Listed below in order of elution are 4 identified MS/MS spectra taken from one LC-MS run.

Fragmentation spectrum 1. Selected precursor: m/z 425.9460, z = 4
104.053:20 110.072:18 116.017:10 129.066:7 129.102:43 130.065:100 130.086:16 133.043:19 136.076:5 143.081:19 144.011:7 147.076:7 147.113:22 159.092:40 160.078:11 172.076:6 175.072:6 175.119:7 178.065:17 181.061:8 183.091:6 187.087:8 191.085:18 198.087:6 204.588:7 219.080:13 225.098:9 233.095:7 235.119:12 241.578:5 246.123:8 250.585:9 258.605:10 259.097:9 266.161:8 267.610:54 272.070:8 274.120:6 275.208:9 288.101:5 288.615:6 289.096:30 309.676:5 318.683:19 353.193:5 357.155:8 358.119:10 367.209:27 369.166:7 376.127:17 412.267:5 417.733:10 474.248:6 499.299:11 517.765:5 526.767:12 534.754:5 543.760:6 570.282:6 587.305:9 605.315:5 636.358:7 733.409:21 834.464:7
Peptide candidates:
* C[Carbamidomethyl]QSWSSMTPHSHKK: 0.99
Protein's organism: Salmo salar
Residues whose order the peaks leave open: C1-Q2, S6-M7
Identified fragments:
104.053 20 immonium M
110.072 18 immonium H
116.017 10 n/a
129.066 7 n/a
129.102 43 y1-H2O
130.065 100 n/a
130.086 16 y1-NH3
133.043 19 a1
136.076 5 n/a
143.081 19 n/a
144.011 7 n/a
147.076 7 internal SS-CO
147.113 22 y1
159.092 40 immonium W
160.078 11 n/a
172.076 6 n/a
175.072 6 internal SS
175.119 7 n/a
178.065 17 n/a
181.061 8 n/a
183.091 6 n/a
187.087 8 n/a
191.085 18 internal SM-CO
198.087 6 n/a
204.588 7 n/a
219.080 13 internal SM
225.098 9 internal HS
233.095 7 internal MT
235.119 12 internal PH
241.578 5 n/a
246.123 8 internal SW-CO
250.585 9 n/a
258.605 10 n/a
259.097 9 n/a
266.161 8 internal HK
267.610 54 n/a
272.070 8 b2-NH3
274.120 6 internal SW
275.208 9 y2
288.101 5 n/a
288.615 6 n/a
289.096 30 b2
309.676 5 y5-H2O(2+)
318.683 19 y5(2+)
353.193 5 internal SHK
357.155 8 n/a
358.119 10 b3-H2O
367.209 27 y6(2+)
369.166 7 n/a
376.127 17 b3
412.267 5 y3
417.733 10 y7(2+)
474.248 6 y8-H2O(2+)
499.299 11 y4
517.765 5 y9-H2O(2+)
526.767 12 y9(2+)
534.754 5 n/a
543.760 6 n/a
570.282 6 y10(2+)
587.305 9 internal PHSHK
605.315 5 n/a
636.358 7 y5
733.409 21 y6
834.464 7 y7

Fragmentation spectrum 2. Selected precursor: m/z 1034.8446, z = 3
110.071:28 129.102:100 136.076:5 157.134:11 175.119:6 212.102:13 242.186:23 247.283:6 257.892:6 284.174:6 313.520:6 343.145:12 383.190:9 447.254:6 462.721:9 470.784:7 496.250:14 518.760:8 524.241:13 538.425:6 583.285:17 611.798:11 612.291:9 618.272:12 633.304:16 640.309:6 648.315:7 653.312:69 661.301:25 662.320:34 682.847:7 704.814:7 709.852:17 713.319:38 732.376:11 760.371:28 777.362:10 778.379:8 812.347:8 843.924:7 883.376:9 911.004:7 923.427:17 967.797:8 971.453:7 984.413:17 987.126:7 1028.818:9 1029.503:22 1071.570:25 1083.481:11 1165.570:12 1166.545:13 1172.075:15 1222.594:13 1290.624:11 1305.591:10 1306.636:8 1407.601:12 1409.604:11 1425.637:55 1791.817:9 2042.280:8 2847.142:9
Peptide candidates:
* ALSDHHVYLEGTLLKPNMVTAGHSC[Carbamidomethyl]SHK: 0.99
Residues whose order the peaks leave open: A1-H5, P16-M18, G22-H23, S24-S26, H27-K28
Identified fragments:
110.071 28 immonium H
129.102 100 y1-H2O
136.076 5 immonium Y
157.134 11 a2
175.119 6 n/a
212.102 13 internal PN
242.186 23 internal LK
247.283 6 n/a
257.892 6 n/a
284.174 6 y2
313.520 6 n/a
343.145 12 internal PNM
383.190 9 n/a
447.254 6 n/a
462.721 9 n/a
470.784 7 n/a
496.250 14 a5
518.760 8 b9(2+)
524.241 13 b5
538.425 6 n/a
583.285 17 b10(2+)
611.798 11 b11(2+)
612.291 9 n/a
618.272 12 y5
633.304 16 a6
640.309 6 n/a
648.315 7 n/a
653.312 69 b12-H2O(2+)
661.301 25 b6
662.320 34 b12(2+)
682.847 7 n/a
704.814 7 y13-NH3(2+)
709.852 17 b13-H2O(2+)
713.319 38 y13(2+)
732.376 11 a7
760.371 28 b7
777.362 10 y14(2+)
778.379 8 n/a
812.347 8 y7
843.924 7 n/a
883.376 9 y8
911.004 7 n/a
923.427 17 b8
967.797 8 n/a
971.453 7 n/a
984.413 17 y9
987.126 7 n/a
1028.818 9 n/a
1029.503 22 n/a
1071.570 25 n/a
1083.481 11 y10
1165.570 12 b10
1166.545 13 n/a
1172.075 15 y21(2+)
1222.594 13 b11
1290.624 11 n/a
1305.591 10 n/a
1306.636 8 n/a
1407.601 12 y13-H2O
1409.604 11 n/a
1425.637 55 y13
1791.817 9 n/a
2042.280 8 n/a
2847.142 9 n/a

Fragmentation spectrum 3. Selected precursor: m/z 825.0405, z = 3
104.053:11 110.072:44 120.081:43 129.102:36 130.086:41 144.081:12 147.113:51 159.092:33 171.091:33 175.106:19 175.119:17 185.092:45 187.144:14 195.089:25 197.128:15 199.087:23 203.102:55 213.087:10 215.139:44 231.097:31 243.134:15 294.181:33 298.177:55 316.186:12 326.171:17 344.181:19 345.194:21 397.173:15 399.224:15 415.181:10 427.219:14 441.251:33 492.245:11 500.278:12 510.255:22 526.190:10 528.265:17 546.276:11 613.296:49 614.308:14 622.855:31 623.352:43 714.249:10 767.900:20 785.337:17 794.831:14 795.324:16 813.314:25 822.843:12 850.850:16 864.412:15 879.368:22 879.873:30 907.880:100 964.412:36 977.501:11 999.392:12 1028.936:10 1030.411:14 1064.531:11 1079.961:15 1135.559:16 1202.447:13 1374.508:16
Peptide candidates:
* TTITELGGGGGGGGGGMRGDGDGDFFK: 0.90
Protein's organism: Salmo salar
Residues whose order the peaks leave open: G9-D22, G23-D24
Identified fragments:
104.053 11 immonium M
110.072 44 n/a
120.081 43 immonium F
129.102 36 y1-H2O
130.086 41 y1-NH3
144.081 12 n/a
147.113 51 y1
159.092 33 n/a
171.091 33 n/a
175.106 19 a2
175.119 17 n/a
185.092 45 b2-H2O
187.144 14 internal TI-CO
195.089 25 n/a
197.128 15 internal TI-H2O
199.087 23 n/a
203.102 55 b2
213.087 10 internal TE-H2O
215.139 44 internal TI
231.097 31 internal TE
243.134 15 internal EL
294.181 33 y2
298.177 55 b3-H2O
316.186 12 b3
326.171 17 internal ITE-H2O
344.181 19 internal ITE
345.194 21 n/a
397.173 15 n/a
399.224 15 b4-H2O
415.181 10 n/a
427.219 14 n/a
441.251 33 y3
492.245 11 n/a
500.278 12 n/a
510.255 22 n/a
526.190 10 n/a
528.265 17 b5-H2O
546.276 11 b5
613.296 49 y5
614.308 14 n/a
622.855 31 n/a
623.352 43 n/a
714.249 10 n/a
767.900 20 n/a
785.337 17 n/a
794.831 14 n/a
795.324 16 n/a
813.314 25 n/a
822.843 12 n/a
850.850 16 y19(2+)
864.412 15 n/a
879.368 22 y20(2+)
879.873 30 y20(2+) M+1
907.880 100 y21(2+)
964.412 36 y22(2+)
977.501 11 n/a
999.392 12 n/a
1028.936 10 y23(2+)
1030.411 14 n/a
1064.531 11 n/a
1079.961 15 n/a
1135.559 16 n/a
1202.447 13 n/a
1374.508 16 n/a

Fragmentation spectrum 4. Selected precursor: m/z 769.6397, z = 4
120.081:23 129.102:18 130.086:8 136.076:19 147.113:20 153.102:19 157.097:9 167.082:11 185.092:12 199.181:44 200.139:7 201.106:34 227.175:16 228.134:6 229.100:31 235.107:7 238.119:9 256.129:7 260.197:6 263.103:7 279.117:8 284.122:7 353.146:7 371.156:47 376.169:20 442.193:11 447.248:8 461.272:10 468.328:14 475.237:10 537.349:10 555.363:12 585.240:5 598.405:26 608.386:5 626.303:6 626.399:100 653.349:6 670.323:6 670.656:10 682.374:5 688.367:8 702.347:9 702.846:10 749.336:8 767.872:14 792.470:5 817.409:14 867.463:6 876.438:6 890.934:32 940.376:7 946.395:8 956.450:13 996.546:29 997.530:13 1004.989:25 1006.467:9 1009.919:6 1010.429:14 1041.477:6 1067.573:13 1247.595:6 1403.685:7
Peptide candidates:
* RVVISAPSADAPMFVMGVNHEKYDNSLK: 0.99
Residues whose order the peaks leave open: R1-I4, P7-D10, G17-V18, N19-E21, K22-D24, N25-S26
Identified fragments:
120.081 23 b2-NH3(2+)
129.102 18 y1-H2O
130.086 8 y1-NH3
136.076 19 immonium Y
147.113 20 y1
153.102 19 n/a
157.097 9 internal GV
167.082 11 internal PS-H2O
185.092 12 internal PS
199.181 44 n/a
200.139 7 n/a
201.106 34 internal PM-CO
227.175 16 n/a
228.134 6 n/a
229.100 31 internal PM
235.107 7 n/a
238.119 9 internal SAP-H2O
256.129 7 internal SAP
260.197 6 y2
263.103 7 n/a
279.117 8 internal MF
284.122 7 internal DAP
353.146 7 n/a
371.156 47 internal PSAD
376.169 20 internal PMF
442.193 11 internal PSADA
447.248 8 n/a
461.272 10 y4
468.328 14 b4
475.237 10 internal PMFV
537.349 10 b5-H2O
555.363 12 b5
585.240 5 n/a
598.405 26 a6
608.386 5 b6-H2O
626.303 6 n/a
626.399 100 b6
653.349 6 n/a
670.323 6 y17(3+)
670.656 10 y17(3+) M+1
682.374 5 n/a
688.367 8 n/a
702.347 9 y12(2+)
702.846 10 y12(2+) M+1
749.336 8 n/a
767.872 14 y13(2+)
792.470 5 b8-H2O
817.409 14 y14(2+)
867.463 6 y7
876.438 6 n/a
890.934 32 y15(2+)
940.376 7 n/a
946.395 8 n/a
956.450 13 y16(2+)
996.546 29 b10
997.530 13 n/a
1004.989 25 y17(2+)
1006.467 9 n/a
1009.919 6 n/a
1010.429 14 n/a
1041.477 6 n/a
1067.573 13 b11
1247.595 6 y10
1403.685 7 y12

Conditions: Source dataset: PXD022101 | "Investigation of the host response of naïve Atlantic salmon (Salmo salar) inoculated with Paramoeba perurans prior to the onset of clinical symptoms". The sample was prepared from Salmo salar. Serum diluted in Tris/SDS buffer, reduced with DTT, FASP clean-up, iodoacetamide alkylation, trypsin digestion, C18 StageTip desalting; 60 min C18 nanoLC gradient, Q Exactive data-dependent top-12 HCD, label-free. Sample conditions: material: blood serum. Cleaved with trypsin. Instrument: Q Exactive; fragmentation: HCD.